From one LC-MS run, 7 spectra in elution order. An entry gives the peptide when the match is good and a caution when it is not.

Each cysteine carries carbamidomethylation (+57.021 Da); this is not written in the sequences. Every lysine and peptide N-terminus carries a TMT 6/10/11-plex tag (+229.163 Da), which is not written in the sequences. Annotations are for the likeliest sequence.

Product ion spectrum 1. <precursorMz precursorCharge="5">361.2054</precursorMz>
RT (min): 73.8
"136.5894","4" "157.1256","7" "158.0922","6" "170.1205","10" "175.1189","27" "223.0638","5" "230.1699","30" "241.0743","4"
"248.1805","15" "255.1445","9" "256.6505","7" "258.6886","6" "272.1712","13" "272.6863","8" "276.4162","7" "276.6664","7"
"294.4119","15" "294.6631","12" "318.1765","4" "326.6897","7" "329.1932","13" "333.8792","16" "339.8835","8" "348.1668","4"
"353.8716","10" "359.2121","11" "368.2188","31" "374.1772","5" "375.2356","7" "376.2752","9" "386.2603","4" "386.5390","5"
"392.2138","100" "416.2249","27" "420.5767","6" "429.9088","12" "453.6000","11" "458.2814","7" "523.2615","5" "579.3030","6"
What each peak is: 175.1189: y1; 272.1712: y2; 136.5894: y2 2+; 329.1932: y3; 416.2249: y4; 326.6897: b3 2+; 353.8716: b7 3+; 392.2138: b8 3+; 429.9088: b9 3+; 158.0922: y1-NH3; 255.1445: y2-NH3; 318.1765: b3-NH3 2+; 579.3030: b8-NH3 2+; 523.2615: PPGRD internal; 230.1699: whole tag
Best match: HERPPGRDIVSGPR, probability 95%
Cleavages seen: 8 of 13

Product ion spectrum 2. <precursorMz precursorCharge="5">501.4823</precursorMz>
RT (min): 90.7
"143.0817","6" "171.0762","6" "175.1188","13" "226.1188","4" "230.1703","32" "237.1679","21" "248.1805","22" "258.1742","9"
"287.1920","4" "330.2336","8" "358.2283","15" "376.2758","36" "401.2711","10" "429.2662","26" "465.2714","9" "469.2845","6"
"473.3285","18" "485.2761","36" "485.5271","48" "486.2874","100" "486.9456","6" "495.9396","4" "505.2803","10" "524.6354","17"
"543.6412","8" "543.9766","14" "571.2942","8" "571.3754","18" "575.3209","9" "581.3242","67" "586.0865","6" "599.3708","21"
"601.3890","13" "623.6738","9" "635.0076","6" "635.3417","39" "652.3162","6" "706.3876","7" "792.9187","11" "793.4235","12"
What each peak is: no assignments
Best match: no peptide assigned

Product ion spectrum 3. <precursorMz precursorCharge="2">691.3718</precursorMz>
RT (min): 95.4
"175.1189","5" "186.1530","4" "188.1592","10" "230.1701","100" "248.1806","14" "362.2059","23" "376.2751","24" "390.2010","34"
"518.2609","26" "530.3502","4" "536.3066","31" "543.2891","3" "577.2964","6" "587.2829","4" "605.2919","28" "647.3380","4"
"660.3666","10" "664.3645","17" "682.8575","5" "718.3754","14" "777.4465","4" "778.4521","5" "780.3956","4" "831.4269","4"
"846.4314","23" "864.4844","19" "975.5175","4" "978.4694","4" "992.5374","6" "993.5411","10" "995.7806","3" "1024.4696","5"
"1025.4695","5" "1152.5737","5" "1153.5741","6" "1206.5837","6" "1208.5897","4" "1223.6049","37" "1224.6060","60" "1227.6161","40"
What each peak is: 376.2751: y1; 536.3066: y2; 664.3645: y3; 777.4465: y4; 864.4844: y5; 992.5374: y6; 390.2010: b1; 518.2609: b2; 605.2919: b3; 718.3754: b4; 846.4314: b5; 647.3380: y3-NH3; 975.5175: y6-NH3; 587.2829: b3-H2O; 362.2059: a1; 577.2964: a3; 682.8575: p-NH3 2+; 230.1701: whole tag
Best match: CQSLQCK, probability 98%
Cleavages seen: 6 of 6

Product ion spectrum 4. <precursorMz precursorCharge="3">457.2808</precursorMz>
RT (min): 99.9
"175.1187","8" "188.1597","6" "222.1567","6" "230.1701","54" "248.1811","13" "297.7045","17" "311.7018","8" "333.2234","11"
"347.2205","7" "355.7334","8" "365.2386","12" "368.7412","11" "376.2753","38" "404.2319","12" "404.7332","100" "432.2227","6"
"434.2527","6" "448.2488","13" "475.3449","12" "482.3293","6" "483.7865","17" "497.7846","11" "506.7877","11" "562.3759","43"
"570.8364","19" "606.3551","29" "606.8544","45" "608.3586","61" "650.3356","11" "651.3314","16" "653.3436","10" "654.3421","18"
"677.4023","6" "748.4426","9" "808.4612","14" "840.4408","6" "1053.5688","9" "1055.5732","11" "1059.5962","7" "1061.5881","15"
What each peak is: 376.2753: y1; 475.3449: y2; 562.3759: y3; 808.4612: b5; 404.7332: b5 2+; 448.2488: b6 2+; 497.7846: b7 2+; 230.1701: whole tag
Best match: GRVHESVK, probability 25%

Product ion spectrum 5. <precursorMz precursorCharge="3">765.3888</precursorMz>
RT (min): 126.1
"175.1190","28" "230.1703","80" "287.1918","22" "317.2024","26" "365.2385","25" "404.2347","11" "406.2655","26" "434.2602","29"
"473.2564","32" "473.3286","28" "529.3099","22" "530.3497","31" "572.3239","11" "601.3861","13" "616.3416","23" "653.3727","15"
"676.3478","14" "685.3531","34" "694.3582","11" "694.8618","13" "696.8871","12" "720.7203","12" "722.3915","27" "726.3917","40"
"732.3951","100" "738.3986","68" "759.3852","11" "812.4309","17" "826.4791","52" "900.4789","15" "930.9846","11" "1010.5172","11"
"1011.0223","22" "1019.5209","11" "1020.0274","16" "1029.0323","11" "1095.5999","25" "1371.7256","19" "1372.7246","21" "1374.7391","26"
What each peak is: no assignments
Best match: none found

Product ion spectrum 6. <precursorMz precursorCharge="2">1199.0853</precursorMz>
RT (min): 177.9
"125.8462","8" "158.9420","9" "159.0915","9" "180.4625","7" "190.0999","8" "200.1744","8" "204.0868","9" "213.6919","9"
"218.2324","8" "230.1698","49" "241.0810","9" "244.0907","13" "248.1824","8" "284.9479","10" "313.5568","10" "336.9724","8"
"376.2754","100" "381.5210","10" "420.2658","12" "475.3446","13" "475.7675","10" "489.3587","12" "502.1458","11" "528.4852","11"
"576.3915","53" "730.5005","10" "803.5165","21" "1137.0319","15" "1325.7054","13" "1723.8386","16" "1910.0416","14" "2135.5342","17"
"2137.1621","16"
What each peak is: no assignments
Best match: no reliable match

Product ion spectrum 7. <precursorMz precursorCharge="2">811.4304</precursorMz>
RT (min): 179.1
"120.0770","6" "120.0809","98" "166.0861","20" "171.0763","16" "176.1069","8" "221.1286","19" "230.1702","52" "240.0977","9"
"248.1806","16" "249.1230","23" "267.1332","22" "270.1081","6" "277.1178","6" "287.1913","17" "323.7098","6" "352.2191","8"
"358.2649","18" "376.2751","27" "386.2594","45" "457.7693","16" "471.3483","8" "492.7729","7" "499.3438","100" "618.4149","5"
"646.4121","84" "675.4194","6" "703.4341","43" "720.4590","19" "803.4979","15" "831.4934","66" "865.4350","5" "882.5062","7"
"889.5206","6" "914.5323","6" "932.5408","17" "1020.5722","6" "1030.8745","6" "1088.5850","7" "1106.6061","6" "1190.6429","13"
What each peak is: no assignments
Best match: none found

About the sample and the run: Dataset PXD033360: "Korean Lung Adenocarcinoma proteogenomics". Species: Homo sapiens. Sample details: material: lung tissue; clinical group: never-smoker lung adenocarcinoma without EGFR or ALK alteration; extract: tryptic peptides, high-pH reversed-phase fraction, global proteome; fraction: 22. Peptides were generated by digestion with trypsin. Run on Q Exactive, fragmented with HCD.